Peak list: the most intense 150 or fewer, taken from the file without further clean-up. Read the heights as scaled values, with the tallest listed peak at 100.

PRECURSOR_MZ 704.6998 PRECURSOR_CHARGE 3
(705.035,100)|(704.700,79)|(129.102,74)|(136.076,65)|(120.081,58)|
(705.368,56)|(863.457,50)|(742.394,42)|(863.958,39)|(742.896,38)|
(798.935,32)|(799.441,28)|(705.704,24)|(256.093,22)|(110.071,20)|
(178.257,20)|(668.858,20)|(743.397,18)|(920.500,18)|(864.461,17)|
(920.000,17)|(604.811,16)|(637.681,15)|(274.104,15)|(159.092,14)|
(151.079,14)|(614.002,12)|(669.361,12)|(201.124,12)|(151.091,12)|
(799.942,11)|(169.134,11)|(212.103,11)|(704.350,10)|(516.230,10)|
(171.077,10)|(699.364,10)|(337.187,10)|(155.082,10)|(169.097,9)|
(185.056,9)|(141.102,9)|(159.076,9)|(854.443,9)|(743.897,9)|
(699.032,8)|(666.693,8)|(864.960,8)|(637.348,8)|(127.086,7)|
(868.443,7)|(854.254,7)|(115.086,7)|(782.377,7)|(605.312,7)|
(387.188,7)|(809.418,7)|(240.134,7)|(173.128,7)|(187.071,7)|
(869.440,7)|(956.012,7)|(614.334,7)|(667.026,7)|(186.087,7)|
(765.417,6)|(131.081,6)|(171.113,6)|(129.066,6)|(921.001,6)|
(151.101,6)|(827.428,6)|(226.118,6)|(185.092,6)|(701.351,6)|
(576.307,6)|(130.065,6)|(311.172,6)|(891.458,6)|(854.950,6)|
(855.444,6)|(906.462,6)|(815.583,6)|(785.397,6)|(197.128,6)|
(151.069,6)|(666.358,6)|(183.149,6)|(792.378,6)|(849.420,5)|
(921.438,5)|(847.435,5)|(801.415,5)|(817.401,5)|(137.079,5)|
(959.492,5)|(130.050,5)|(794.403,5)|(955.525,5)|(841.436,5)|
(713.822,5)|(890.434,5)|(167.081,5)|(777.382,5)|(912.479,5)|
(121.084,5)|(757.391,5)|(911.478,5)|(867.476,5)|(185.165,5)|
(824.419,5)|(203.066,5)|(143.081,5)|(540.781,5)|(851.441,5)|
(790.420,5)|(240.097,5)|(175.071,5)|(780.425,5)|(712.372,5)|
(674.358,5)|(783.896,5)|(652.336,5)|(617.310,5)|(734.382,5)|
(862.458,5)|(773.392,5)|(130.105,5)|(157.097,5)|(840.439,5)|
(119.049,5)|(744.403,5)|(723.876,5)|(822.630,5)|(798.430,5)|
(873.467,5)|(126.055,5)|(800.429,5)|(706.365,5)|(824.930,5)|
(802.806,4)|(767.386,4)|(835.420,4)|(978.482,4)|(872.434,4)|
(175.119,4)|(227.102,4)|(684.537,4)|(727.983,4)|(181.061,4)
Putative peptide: DSALEIFKQASAFSRASQR
Conf.: 0.99
Formula: C91H146N28O30; Theoretical neutral mass: 2111.0760 Da; Mass error: +0.8 ppm; Share of listed intensity explained: 52%; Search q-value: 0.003; Source protein: Transforming growth factor-beta-induced protein ig-h3 (TGFBI, Q15582); Residues: 648-666; Observed mass: 2111.078 Da
Fragment assignments: imm(F) 120.081, imm(F)+i 121.084, a2 175.071, y1 175.119, b2-H2O 185.056, b2 203.066, b3-H2O 256.093, b3 274.104, b4 387.188, b5 516.230, y10^2 540.781, y11^2 604.811, y11^2+i 605.312, y17^3 637.348, y17^3+i 637.681, y18^3 666.358, y18^3+i 666.693, y18^3+2i 667.026, y12^2 668.858, y12^2+i 669.361, precursor^3 704.700, precursor^3+i 705.035, precursor^3+2i 705.368, precursor^3+3i 705.704, y13^2 742.394, y13^2+i 742.896, y13^2+2i 743.397, y13^2+3i 743.897, y14-NH3^2 790.420, y14^2 798.935, y14^2+i 799.441, y14^2+2i 799.942, y7 851.441, y15-H2O^2 854.443, y15-H2O^2+i 854.950, y15-H2O^2+2i 855.444, y15^2 863.457, y15^2+i 863.958, y15^2+2i 864.461, y15^2+3i 864.960, y16-NH3^2 911.478, y16^2 920.000, y16^2+i 920.500, y16^2+2i 921.001, y17^2 955.525

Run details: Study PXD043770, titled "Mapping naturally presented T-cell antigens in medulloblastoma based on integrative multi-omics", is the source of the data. This one is from Homo sapiens. Recorded for this sample: material: brain tumor tissue; clinical group: medulloblastoma; extract: HLA class II immunoprecipitation (Tü39 and L243). Was there a digestion step? No, the peptides were measured without protease treatment. Which instrument and fragmentation? Orbitrap Fusion Lumos and HCD.